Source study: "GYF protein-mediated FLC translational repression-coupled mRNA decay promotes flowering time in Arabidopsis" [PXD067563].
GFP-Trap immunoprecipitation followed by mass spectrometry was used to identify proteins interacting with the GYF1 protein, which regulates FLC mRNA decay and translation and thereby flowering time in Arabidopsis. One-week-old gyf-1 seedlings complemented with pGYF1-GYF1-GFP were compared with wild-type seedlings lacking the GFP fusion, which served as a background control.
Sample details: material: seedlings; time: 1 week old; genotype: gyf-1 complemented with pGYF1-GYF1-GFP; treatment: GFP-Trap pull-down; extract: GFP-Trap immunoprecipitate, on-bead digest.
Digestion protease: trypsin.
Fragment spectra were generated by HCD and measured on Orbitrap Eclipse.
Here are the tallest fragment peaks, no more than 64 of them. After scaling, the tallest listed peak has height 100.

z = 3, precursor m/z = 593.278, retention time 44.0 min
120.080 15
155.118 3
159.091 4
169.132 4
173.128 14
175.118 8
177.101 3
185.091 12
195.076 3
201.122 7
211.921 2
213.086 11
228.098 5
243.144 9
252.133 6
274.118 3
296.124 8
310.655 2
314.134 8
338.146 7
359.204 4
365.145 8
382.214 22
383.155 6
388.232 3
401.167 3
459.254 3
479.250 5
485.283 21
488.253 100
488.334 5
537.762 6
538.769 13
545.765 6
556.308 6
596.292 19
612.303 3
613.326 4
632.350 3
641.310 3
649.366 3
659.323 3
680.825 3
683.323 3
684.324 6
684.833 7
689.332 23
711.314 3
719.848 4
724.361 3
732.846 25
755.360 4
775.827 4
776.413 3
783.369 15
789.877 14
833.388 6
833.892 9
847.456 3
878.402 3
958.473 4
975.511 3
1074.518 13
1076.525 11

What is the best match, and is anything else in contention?
* DPTSWTDPDTFRPSR [99%]

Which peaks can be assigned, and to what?
* 120.080 = Imm-F
* 159.091 = Imm-W
* 175.118 = y1
* 185.091 = a2
* 195.076 = b2-H2O
* 213.086 = b2
* 274.118 = int. SW
* 296.124 = b3-H2O
* 314.134 = b3
* 359.204 = y3
* 382.214 = y6 2+
* 383.155 = b4-H2O
* 401.167 = b4
* 479.250 = y8-H2O 2+
* 488.253 = y8 2+
* 545.765 = y9 2+
* 596.292 = y10 2+
* 680.825 = y11-NH3 2+
* 689.332 = y11 2+
* 732.846 = y12 2+
* 783.369 = y13 2+
* 958.473 = y8-NH3
* 975.511 = y8

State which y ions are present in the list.
y1, y3, y6, y8, y9, y10, y11, y12 and y13.